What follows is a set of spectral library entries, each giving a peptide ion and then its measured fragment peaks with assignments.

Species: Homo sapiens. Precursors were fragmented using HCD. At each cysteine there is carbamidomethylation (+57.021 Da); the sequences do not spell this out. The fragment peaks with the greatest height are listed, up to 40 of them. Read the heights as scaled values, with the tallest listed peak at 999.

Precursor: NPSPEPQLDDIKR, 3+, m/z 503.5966
111.219 70
111.226 48
115.088 70
134.953 47
149.046 86
157.098 94 int. PS-CO
175.120 251 y1
184.110 47 a2
185.093 99 int. PS
191.957 57
195.077 353 b2-NH3
199.108 108 int. PE-CO
212.103 429 b2
226.119 277 int. PQ
227.103 245 int. PE
240.096 53
264.099 57
265.082 231
281.052 103
282.108 87 b3-NH3
292.130 349
296.125 72
299.063 359
320.124 123
350.912 63
416.299 276 y3
444.876 90
492.781 999 y8(2+)
531.327 130 y4
587.817 76
605.834 60 y10(2+)
646.355 401 y5
759.436 323 y6
984.550 374 y8
ID confidence: high, 99%

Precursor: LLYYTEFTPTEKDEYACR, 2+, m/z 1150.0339
110.072 311
129.103 92
136.076 382 immonium Y
138.056 90
175.120 178 y1
199.181 248 a2
204.088 69
212.103 229
227.175 474 b2
299.138 71
345.218 69
390.240 381 b3
392.214 75
410.173 69
507.243 67
569.249 72 y4
600.765 150
601.267 248
698.294 226 y5
715.390 169
743.364 82
813.320 154 y6
878.449 80
883.478 190
941.418 178 y7
955.417 86 y15(2+)
969.488 308
1036.951 93 y16(2+)
1037.448 190 y16(2+)+i
1063.459 67
1106.551 82
1132.543 154
1141.029 204 p-H2O(2+)
1268.558 999 y10
1288.614 87
1369.606 358 y11
1516.676 372 y12
1645.716 92 y13
1746.762 208 y14
1754.877 149
ID confidence: high, 99%